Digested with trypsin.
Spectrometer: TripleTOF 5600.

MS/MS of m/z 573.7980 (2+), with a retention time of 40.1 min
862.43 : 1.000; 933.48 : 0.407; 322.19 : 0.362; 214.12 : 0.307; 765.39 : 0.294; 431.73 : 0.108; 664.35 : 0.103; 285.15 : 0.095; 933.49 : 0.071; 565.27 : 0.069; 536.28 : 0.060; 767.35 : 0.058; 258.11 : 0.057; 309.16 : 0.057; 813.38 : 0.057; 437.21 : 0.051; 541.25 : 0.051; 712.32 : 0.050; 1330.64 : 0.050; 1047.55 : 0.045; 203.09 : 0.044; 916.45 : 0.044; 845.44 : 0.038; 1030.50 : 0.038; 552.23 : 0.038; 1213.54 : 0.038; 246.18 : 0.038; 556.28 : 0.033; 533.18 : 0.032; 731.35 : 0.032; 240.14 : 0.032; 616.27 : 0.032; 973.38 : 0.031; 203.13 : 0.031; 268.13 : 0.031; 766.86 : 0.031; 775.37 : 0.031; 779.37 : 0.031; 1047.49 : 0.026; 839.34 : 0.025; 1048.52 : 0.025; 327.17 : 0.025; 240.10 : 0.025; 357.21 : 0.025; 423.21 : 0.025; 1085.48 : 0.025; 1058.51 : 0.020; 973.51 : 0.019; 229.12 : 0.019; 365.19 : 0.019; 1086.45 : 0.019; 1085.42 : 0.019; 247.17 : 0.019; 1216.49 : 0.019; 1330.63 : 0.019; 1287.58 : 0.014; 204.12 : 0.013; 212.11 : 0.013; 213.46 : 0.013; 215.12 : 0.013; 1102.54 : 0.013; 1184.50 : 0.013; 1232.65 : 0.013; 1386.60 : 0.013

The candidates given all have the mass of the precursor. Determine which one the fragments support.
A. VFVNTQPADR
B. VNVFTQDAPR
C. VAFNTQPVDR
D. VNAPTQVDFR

The peptide is VNAPTQVDFR (D).

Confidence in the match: 0.99
Peak identities: 214.12 -> b2, 268.13 -> b3-NH3, 285.15 -> b3, 322.19 -> y2, 327.17 -> internal PTQ, 423.21 -> y7-NH3(2+), 431.73 -> y7(2+), 437.21 -> y3, 536.28 -> y4, 664.35 -> y5, 765.39 -> y6, 862.43 -> y7, 916.45 -> y8-NH3, 933.48 -> y8, 1030.50 -> y9-NH3